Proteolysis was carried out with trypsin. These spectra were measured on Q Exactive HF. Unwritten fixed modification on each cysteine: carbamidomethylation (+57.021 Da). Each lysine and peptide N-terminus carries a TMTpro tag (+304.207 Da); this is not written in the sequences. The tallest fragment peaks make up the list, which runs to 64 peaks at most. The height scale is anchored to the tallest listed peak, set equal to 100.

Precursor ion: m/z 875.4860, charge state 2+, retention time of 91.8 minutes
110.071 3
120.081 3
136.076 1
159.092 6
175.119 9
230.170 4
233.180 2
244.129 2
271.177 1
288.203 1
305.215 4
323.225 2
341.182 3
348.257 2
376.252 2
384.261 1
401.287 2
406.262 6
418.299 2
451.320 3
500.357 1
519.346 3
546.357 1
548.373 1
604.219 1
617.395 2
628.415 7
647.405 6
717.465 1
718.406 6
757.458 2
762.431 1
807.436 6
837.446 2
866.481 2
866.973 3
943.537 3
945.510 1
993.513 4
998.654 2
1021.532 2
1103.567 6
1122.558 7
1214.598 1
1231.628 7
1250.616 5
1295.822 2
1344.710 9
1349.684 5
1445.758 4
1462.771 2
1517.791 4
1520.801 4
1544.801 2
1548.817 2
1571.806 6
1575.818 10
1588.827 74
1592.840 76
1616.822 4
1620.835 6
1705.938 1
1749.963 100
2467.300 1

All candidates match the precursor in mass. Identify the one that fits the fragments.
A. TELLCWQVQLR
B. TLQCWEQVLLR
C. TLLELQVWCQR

Answer B: TLQCWEQVLLR. Matched b and y ions per candidate: 5 for A, 19 for B and 5 for C.

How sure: firm
Fragment assignments:
- imm W, 159.092
- y(1), 175.119
- y(2)-NH3, 271.177
- y(2), 288.203
- tag ion, 305.215
- y(3)-NH3, 384.261
- y(3), 401.287
- b(1), 406.262
- y(4), 500.357
- b(2), 519.346
- int(QCWE), 604.219
- y(5), 628.415
- b(3), 647.405
- y(6), 757.458
- b(4), 807.436
- parent-H2O++, 866.481
- parent-NH3++, 866.973
- y(7), 943.537
- b(5), 993.513
- y(8), 1103.567
- b(6), 1122.558
- y(9)-NH3, 1214.598
- y(9), 1231.628
- b(7), 1250.616
- y(10), 1344.710
- b(8), 1349.684
- b(9), 1462.771
- parent, 1749.963